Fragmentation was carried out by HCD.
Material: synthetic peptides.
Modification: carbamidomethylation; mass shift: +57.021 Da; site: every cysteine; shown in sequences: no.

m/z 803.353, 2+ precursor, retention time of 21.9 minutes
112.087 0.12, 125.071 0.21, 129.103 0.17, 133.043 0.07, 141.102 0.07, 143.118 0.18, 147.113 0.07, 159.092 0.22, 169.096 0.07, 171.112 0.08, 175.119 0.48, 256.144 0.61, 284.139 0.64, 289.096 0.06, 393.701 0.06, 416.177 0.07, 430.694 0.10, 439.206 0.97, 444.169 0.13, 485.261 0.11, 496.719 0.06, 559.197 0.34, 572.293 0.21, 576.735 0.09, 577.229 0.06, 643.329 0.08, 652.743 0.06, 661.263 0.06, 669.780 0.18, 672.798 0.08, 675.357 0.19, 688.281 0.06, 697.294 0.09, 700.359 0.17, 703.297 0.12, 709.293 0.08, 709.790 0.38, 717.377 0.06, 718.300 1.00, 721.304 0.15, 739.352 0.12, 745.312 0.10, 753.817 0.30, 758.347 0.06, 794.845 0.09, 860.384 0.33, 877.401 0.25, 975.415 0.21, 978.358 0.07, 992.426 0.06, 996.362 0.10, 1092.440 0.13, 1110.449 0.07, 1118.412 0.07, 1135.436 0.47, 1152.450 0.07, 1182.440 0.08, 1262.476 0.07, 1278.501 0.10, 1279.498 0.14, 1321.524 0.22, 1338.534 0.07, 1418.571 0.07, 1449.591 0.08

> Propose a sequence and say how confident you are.
VAPWCDCGASGNRR
Reliability: 0.99
Lower-ranked matches: none in contention

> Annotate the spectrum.
175.119 (y1+) | 717.377 (y7+) | 877.401 (y8+) | 439.206 (y8++) | 992.426 (y9+) | 496.719 (y9++) | 1152.450 (y10+) | 576.735 (y10++) | 1338.534 (y11+) | 669.780 (y11++) | 718.300 (y12++) | 753.817 (y13++) | 171.112 (b2+) | 485.261 (y4-NH3+) | 572.293 (y5-NH3+) | 643.329 (y6-NH3+) | 700.359 (y7-NH3+) | 860.384 (y8-NH3+) | 430.694 (y8-NH3++) | 975.415 (y9-NH3+) | 1135.436 (y10-NH3+) | 1321.524 (y11-NH3+) | 661.263 (y11-NH3++) | 1418.571 (y12-NH3+) | 709.293 (y12-H2O++) | 709.790 (y12-NH3++) | 745.312 (y13-NH3++) | 143.118 (a2+) | 794.845 (precursor-NH3++) | 141.102 (int(AP-CO)) | 169.096 (int(AP)) | 256.144 (int(PW-CO)) | 284.139 (int(PW)) | 289.096 (int(CGA)) | 444.169 (int(PWC)) | 559.197 (int(PWCD)) | 112.087 (imm. R-NH3) | 133.043 (imm. C(cam)) | 159.092 (imm. W)